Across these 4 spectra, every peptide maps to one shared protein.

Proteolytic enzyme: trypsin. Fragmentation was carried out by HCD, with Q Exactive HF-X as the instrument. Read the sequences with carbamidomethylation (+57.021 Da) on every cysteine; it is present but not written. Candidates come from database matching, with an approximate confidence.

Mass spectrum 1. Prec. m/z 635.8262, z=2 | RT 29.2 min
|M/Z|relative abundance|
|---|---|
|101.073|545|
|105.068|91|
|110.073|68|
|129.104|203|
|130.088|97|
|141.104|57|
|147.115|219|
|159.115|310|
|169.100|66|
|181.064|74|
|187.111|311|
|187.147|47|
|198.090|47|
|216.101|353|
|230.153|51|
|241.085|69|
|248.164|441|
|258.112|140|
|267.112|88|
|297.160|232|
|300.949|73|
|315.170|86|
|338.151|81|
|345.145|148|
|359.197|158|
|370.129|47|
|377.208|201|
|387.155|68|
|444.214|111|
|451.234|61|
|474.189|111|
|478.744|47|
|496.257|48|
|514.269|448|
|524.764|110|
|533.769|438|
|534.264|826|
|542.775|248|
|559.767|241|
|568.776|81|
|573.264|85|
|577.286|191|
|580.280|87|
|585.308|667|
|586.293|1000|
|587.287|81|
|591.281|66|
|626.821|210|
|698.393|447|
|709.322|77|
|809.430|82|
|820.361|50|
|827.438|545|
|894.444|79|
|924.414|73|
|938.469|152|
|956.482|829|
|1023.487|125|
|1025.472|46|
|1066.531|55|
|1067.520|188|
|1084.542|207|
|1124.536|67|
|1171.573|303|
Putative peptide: VSQEEIAHETK (99%)
Interpreted peaks: {"imm(Q)": 101.073, "imm(H)": 110.073, "y1-H2O": 129.104, "y1-NH3": 130.088, "y1": 147.115, "a2": 159.115, "b2-H2O": 169.100, "b2": 187.111, "int SQ-H2O": 198.090, "int SQ": 216.101, "y2-H2O": 230.153, "y2": 248.164, "int QE": 258.112, "int HE": 267.112, "b3-H2O": 297.160, "b3": 315.170, "int AHE": 338.151, "int SQE": 345.145, "y3-H2O": 359.197, "y3": 377.208, "int QEE": 387.155, "b4": 444.214, "int EIAH": 451.234, "int SQEE": 474.189, "y8²⁺": 478.744, "y4-H2O": 496.257, "y4": 514.269, "y9-H2O²⁺": 533.769, "y9-NH3²⁺": 534.264, "y9²⁺": 542.775, "b5": 573.264, "y10-H2O²⁺": 577.286, "y5": 585.308, "y10²⁺": 586.293, "parent-H2O²⁺": 626.821, "y6": 698.393, "y7-H2O": 809.430, "y7": 827.438, "b8": 894.444, "y8-H2O": 938.469, "y8": 956.482, "b9": 1023.487, "y9-H2O": 1066.531, "y9-NH3": 1067.520, "y9": 1084.542, "b10": 1124.536, "y10": 1171.573}

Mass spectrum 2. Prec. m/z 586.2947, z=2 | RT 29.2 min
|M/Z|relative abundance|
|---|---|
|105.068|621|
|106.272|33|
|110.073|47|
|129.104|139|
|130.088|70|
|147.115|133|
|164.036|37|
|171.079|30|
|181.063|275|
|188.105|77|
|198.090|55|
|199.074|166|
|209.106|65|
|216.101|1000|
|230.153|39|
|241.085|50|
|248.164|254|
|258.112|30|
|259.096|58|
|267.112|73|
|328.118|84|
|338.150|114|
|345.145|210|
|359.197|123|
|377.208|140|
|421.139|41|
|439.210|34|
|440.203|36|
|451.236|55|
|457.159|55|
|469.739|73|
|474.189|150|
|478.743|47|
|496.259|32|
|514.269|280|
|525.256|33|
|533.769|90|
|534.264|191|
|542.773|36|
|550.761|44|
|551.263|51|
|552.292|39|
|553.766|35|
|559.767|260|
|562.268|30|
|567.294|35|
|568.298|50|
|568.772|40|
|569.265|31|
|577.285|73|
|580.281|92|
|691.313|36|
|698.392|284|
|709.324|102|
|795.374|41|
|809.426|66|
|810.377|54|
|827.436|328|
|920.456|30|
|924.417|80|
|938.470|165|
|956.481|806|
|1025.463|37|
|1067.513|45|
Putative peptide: SQEEIAHETK (99%)
Interpreted peaks: {"imm(H)": 110.073, "y1-H2O": 129.104, "y1-NH3": 130.088, "y1": 147.115, "a2": 188.105, "b2-H2O": 198.090, "b2-NH3": 199.074, "int AH": 209.106, "b2": 216.101, "y2-H2O": 230.153, "int EE-H2O": 241.085, "y2": 248.164, "int QE": 258.112, "int EE": 259.096, "int HE": 267.112, "b3-NH3": 328.118, "int AHE": 338.150, "b3": 345.145, "y3-H2O": 359.197, "y3": 377.208, "int EIAH": 451.236, "b4-NH3": 457.159, "y8-H2O²⁺": 469.739, "b4": 474.189, "y8²⁺": 478.743, "y4-H2O": 496.259, "y4": 514.269, "y9-H2O²⁺": 533.769, "y9-NH3²⁺": 534.264, "y9²⁺": 542.773, "y5-H2O": 567.294, "b5-H2O": 569.265, "parent-H2O²⁺": 577.285, "y6": 698.392, "b7": 795.374, "y7-H2O": 809.426, "y7": 827.436, "b8": 924.417, "y8-H2O": 938.470, "y8": 956.481, "b9": 1025.463, "y9-NH3": 1067.513}

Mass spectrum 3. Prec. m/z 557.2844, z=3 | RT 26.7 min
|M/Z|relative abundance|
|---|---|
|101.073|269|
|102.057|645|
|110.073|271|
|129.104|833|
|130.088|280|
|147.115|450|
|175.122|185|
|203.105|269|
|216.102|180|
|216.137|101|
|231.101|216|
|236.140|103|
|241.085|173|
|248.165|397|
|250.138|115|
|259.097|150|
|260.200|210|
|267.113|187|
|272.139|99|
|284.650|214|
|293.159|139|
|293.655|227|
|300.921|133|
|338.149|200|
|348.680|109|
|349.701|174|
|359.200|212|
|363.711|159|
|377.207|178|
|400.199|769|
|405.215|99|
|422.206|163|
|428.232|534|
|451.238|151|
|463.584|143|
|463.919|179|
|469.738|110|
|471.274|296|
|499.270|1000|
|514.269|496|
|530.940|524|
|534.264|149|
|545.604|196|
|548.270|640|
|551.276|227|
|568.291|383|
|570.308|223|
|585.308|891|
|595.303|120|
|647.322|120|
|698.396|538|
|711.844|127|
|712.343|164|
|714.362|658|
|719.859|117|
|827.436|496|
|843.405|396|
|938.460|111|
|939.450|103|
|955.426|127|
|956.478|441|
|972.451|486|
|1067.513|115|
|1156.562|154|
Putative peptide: RDQVSQEEIAHETK (99%)
Interpreted peaks: {"imm(Q)": 101.073, "imm(E)": 102.057, "imm(H)": 110.073, "y1-H2O": 129.104, "y1-NH3": 130.088, "y1": 147.115, "int ET-CO": 203.105, "int SQ": 216.102, "int ET": 231.101, "int EE-H2O": 241.085, "y2": 248.165, "b4²⁺": 250.138, "int EE": 259.097, "int HE": 267.113, "b2": 272.139, "b5-H2O²⁺": 284.650, "y5²⁺": 293.159, "b5²⁺": 293.655, "int AHE": 338.149, "b6-H2O²⁺": 348.680, "y6²⁺": 349.701, "y3-H2O": 359.200, "y3": 377.207, "b3": 400.199, "y7-H2O²⁺": 405.215, "b7²⁺": 422.206, "int EIAH": 451.238, "y8-H2O²⁺": 469.738, "a4": 471.274, "b4": 499.270, "y4": 514.269, "b9-H2O²⁺": 534.264, "parent-H2O³⁺": 551.276, "b5-H2O": 568.291, "y5": 585.308, "b11²⁺": 647.322, "y6": 698.396, "b12²⁺": 711.844, "b12²⁺+i": 712.343, "b6": 714.362, "y7": 827.436, "b7": 843.405, "y8-NH3": 939.450, "b8-NH3": 955.426, "y8": 956.478, "b8": 972.451}

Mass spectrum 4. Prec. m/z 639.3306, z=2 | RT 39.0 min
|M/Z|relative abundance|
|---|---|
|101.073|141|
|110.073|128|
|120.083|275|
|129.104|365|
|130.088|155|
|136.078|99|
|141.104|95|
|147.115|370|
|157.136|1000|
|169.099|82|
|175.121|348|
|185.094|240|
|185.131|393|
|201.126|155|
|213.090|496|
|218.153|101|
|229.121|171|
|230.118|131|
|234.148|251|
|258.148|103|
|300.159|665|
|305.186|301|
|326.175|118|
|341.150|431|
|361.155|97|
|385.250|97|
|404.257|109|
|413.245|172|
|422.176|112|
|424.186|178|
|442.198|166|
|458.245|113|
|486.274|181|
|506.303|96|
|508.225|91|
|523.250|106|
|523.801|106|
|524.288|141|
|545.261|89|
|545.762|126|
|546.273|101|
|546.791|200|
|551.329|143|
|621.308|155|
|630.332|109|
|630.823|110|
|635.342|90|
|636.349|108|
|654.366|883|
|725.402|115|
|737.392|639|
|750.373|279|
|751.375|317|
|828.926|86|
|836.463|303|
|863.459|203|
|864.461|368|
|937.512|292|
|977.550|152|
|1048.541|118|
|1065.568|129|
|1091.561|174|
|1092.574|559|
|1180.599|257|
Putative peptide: PDQTVGEFVASK (99%)
Interpreted peaks: {"imm(Q)": 101.073, "imm(F)": 120.083, "y1-H2O": 129.104, "y1-NH3": 130.088, "y1": 147.115, "a2": 185.094, "b2": 213.090, "y2": 234.148, "int TVG": 258.148, "y3": 305.186, "b3": 341.150, "y4": 404.257, "b4-H2O": 424.186, "b4": 442.198, "y10-H2O²⁺": 524.288, "y5": 551.329, "parent-H2O²⁺": 630.332, "parent-NH3²⁺": 630.823, "y7": 737.392, "y8": 836.463, "y9": 937.512, "y10-NH3": 1048.541, "y10": 1065.568, "y11": 1180.599}

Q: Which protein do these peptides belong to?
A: Elongation factor Ts (tsf, A0AAW8RBL8, Carnobacterium divergens).

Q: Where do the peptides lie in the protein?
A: RDQVSQEEIAHETK (194-207), VSQEEIAHETK (197-207), SQEEIAHETK (198-207), PDQTVGEFVASK (249-260).

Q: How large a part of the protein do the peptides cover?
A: Covered residues: 26/293 (9%).